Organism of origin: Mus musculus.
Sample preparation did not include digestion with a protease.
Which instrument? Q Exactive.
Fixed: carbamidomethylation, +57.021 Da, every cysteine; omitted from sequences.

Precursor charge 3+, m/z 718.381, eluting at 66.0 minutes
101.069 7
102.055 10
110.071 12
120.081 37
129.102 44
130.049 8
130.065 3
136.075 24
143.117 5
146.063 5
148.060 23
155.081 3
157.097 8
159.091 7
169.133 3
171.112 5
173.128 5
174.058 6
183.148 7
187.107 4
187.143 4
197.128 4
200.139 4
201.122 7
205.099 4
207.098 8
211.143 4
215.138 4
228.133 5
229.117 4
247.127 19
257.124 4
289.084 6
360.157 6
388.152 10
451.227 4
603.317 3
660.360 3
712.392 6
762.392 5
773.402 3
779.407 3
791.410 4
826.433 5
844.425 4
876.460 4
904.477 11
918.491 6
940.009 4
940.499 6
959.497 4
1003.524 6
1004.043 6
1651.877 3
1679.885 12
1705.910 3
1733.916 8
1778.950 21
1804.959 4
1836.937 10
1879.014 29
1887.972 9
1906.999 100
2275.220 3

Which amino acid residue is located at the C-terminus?
That is glutamate (E).

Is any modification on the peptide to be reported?
Yes - acetylation on the N-terminus.

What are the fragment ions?
148.060 -> y1, 247.127 -> y2, 174.058 -> b1, 289.084 -> b2, 388.152 -> b3, 791.410 -> b6, 762.392 -> b13^2, 1679.885 -> b15, 1778.950 -> b16, 918.491 -> b17^2, 1906.999 -> b18, 130.049 -> y1-H2O, 229.117 -> y2-H2O, 940.499 -> y10-H2O, 773.402 -> b6-H2O, 146.063 -> a1, 360.157 -> a3, 1651.877 -> a15, 1879.014 -> a18, 129.102 -> internal GV-CO, 143.117 -> internal AV-CO, 157.097 -> internal GV, 171.112 -> internal AV, 173.128 -> internal SI-CO, 200.139 -> internal AK, 201.122 -> internal SI, 228.133 -> internal VGA, 102.055 -> immonium E, 120.081 -> immonium F

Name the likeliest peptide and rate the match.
{"[+42.0106]-MDVFKKGFSIAKEGVVGAVE": 0.99}

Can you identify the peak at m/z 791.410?
m/z 791.410 is identified as b6, representing the first 6 residues (MDVFKK), charge 1+.

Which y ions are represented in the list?
y1 and y2.